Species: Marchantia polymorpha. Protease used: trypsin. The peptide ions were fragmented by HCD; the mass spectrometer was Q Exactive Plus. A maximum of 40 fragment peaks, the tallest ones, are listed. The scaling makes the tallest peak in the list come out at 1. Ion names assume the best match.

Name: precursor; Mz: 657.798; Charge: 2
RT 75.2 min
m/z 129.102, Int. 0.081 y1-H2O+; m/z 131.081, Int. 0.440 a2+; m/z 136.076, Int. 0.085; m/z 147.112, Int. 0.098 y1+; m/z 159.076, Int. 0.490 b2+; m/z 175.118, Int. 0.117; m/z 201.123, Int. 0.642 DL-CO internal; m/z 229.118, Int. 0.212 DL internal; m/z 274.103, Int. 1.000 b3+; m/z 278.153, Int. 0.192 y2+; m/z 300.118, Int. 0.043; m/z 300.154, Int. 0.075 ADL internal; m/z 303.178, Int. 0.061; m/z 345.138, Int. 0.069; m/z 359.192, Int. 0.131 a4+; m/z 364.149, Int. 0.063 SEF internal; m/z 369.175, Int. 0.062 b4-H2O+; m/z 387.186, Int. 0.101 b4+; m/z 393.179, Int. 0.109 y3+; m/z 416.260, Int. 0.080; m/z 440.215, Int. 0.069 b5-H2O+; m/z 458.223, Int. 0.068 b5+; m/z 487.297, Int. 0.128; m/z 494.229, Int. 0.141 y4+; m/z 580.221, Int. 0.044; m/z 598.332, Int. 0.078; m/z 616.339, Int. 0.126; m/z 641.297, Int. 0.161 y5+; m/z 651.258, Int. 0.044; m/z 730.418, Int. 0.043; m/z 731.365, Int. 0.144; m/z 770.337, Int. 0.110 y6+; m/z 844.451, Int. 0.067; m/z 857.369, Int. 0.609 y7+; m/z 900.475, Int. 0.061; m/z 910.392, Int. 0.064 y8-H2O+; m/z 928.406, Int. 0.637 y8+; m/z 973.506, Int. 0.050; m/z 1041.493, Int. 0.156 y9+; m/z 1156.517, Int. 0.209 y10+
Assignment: SADLASEFTDMK (99%)
Formula: C55H87N13O22S | Theoretical neutral mass: 1313.5809 Da | Bond coverage: 10 of 11 | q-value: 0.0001 | Protein's organism: Marchantia polymorpha | Stretches of unproven order: S1-A2